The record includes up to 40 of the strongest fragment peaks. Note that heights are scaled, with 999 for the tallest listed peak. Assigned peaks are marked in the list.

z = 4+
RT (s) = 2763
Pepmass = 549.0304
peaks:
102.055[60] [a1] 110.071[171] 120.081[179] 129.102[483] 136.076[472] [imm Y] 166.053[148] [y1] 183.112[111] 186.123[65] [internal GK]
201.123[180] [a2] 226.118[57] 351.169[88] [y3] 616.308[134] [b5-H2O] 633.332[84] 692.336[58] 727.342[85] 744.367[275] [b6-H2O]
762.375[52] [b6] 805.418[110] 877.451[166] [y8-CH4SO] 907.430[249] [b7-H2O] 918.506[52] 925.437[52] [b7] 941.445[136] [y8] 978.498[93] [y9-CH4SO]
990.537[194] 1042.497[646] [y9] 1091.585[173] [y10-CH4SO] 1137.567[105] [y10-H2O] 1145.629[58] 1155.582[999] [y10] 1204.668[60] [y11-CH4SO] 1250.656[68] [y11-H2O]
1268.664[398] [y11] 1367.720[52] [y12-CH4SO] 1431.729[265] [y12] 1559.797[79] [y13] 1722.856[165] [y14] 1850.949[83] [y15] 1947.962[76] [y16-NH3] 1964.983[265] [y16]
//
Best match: EVNKYQYLLTGRVYDGKM[Oxidation] 99%
Chemical formula: C98H153N25O30S | Monoisotopic mass: 2192.0936 Da | Share of listed intensity explained: 77% | Bonds covered: 11 of 17 | Neutral mass: 2192.092 Da | Order taken from the database: E1-V2, G11-D15, G16-K17

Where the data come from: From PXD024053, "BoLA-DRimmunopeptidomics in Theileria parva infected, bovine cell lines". The biological source of the sample is Bos taurus. Immunopeptidomics of Theileria parva-infected bovine lymphocyte cell lines with defined BoLA genotypes, to identify parasite peptides presented by BoLA-I and BoLA-DR as candidate T-cell antigens. These runs hold BoLA-DR (ILA-21) eluted peptides from individual cell lines, split into pooled odd and even HPLC fractions. The peptides were analyzed without enzymatic digestion.